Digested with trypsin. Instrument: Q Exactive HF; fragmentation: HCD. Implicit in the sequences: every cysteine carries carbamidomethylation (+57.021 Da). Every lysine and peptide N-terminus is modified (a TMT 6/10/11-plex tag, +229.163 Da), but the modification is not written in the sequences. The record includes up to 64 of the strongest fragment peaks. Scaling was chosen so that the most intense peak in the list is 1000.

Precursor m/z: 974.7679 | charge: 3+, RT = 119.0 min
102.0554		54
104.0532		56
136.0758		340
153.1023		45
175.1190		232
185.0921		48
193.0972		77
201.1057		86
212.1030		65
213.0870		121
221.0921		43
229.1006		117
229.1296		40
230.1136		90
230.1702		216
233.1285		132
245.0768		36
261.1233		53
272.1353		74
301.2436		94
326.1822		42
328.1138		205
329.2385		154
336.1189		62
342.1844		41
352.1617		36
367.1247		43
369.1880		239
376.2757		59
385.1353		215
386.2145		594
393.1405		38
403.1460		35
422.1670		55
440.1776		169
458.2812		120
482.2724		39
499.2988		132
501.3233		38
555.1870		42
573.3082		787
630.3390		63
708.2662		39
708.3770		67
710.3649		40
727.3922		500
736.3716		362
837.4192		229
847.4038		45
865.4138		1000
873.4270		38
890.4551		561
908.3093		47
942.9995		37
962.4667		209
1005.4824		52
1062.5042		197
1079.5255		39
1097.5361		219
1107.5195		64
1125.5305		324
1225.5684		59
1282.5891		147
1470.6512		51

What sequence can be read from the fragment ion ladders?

The precursor ion at m/z 974.7679 carries charge 3+, so its neutral mass is 2921.282 Da.

From a start of water plus a proton (19.018), the y ions read from the C-terminal end:
y1 175.1190: +156.1012 = R
y3 386.2145: +211.0955 = a gap, perhaps N + P
y4 499.2988: +113.0843 = L/I
y5 630.3390: +131.0402 = M
y6 727.3922: +97.0532 = P
y7 890.4551: +163.0629 = Y
y8 1005.4824: +115.0273 = D
y9 1062.5042: +57.0218 = G
y10 1225.5684: +163.0642 = Y
y11 1282.5891: +57.0207 = G
y13 1470.6512: +188.0621 = a gap, perhaps G + M, or S + T
From the end of the y ladder to the whole peptide (MH+): 1451.64 = a stretch that the mass alone does not identify

Beginning at a proton (1.007), read the b ions from the N-terminus:
b1 329.2385: +328.2312 = V with the terminal +229.16
b2 458.2812: +129.0427 = E
b3 573.3082: +115.0270 = D
b4 736.3716: +163.0634 = Y
b5 865.4138: +129.0422 = E
b6 962.4667: +97.0529 = P
b7 1125.5305: +163.0638 = Y

From b 1125.5305, y 1470.6512 and the neutral mass: 327.11 = a stretch that the mass alone does not identify

From these steps alone: VEDYEPY[327.11 Da][188.0621 Da]GYGDYPML[211.0955 Da]R. L = Leu or Ile.

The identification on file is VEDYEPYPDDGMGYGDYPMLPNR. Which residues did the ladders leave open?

PDD accounts for the 327.11 gap (calc. 327.107).
GM accounts for the 188.0621 gap (calc. 188.062).
PN accounts for the 211.0955 gap (calc. 211.096).
The whole peptide comes to 2921.273 Da, against 2921.282 measured.

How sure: very high, 99%
Ions assigned: 865.4138 [b5]; 573.3082 [b3]; 386.2145 [y3]; 890.4551 [y7]; 727.3922 [y6]; 736.3716 [b4]; 136.0758 [immonium Y]; 1125.5305 [b7]; 369.1880 [y3-NH3]; 175.1190 [y1]; 837.4192 [a5]; 1097.5361 [a7]; 230.1702 [intact tag]; 385.1353 [int(PDDG)]; 962.4667 [b6]; 328.1138 [int(PDD)]; 1062.5042 [y9]; 329.2385 [b1]; 1282.5891 [y11]; 499.2988 [y4]; 233.1285 [int(PY-CO)]; 213.0870 [int(PD)]; 458.2812 [b2]; 229.1006 [int(PM)]; 301.2436 [a1]; 201.1057 [int(PM-CO)]; 193.0972 [int(GY-CO)]; 272.1353 [y2-NH3]; 708.3770 [a4]; 212.1030 [int(PN)]; 1107.5195 [b7-H2O]; 630.3390 [y5]; 336.1189 [int(YGD)]; 1225.5684 [y10]; 104.0532 [immonium M]; 102.0554 [immonium E]; 261.1233 [int(PY)]; 1005.4824 [y8]; 1470.6512 [y13]; 185.0921 [int(PD-CO)]; 847.4038 [b5-H2O]; 221.0921 [int(GY)]; 342.1844 [int(PML)]; 710.3649 [y6-NH3]; 482.2724 [y4-NH3]; 393.1405 [int(GYGD)]; 873.4270 [y7-NH3]; 245.0768 [int(ED)]